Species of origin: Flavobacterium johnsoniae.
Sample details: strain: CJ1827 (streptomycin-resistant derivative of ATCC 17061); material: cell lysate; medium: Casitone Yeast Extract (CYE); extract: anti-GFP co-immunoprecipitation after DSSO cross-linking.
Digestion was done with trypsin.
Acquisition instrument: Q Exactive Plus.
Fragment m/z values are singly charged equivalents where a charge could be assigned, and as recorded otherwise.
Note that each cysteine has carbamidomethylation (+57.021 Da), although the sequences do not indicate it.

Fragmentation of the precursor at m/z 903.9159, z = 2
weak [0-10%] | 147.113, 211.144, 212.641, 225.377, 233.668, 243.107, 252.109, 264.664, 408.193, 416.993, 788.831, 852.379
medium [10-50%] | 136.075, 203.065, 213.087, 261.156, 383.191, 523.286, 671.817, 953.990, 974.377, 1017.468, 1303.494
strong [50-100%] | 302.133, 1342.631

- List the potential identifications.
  {"SDVYPDLFDTMYVNK": "99%"}

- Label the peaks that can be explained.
  y1 147.113
y2 261.156
y4 523.286
y8 1017.468
y11 1342.631
y11^2 671.817
b2 203.065
b3 302.133
internal-PD 213.087
imm. Y 136.075

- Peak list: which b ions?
  b2 and b3.

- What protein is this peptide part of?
  CubicO group peptidase, beta-lactamase class C family (SAMN05444388_102367, A0A1M5J3V2), residues 170 to 184.